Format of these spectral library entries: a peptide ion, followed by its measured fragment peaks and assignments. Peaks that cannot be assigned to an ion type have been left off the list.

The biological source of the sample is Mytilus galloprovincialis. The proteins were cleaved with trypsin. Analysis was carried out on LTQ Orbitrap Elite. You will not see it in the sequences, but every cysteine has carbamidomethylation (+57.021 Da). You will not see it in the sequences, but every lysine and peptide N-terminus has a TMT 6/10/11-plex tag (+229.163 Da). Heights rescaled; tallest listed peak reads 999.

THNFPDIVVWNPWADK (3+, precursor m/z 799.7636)
- 110.07 | 57 [Imm-H]
- 120.08 | 100 [Imm-F]
- 159.09 | 271 [Imm-W]
- 230.17 | 999 [cleaved tag]
- 326.17 | 81 [internal-PDI]
- 331.22 | 43 [b1]
- 360.15 | 46 [internal-FPD]
- 376.28 | 397 [y1]
- 468.28 | 123 [b2]
- 491.30 | 189 [y2]
- 527.78 | 34 [b7++]
- 554.32 | 29 [a3]
- 562.34 | 412 [y3]
- 582.32 | 274 [b3]
- 701.39 | 141 [a4]
- 729.39 | 545 [b4]
- 748.42 | 287 [y4]
- 845.47 | 675 [y5]
- 941.47 | 685 [b6]
- 959.52 | 88 [y6]
- 1026.55 | 64 [a7]
- 1037.53 | 30 [b7-NH3]
- 1054.55 | 165 [b7]
- 1125.62 | 30 [a8]
- 1153.62 | 249 [b8]
P(correct): 99%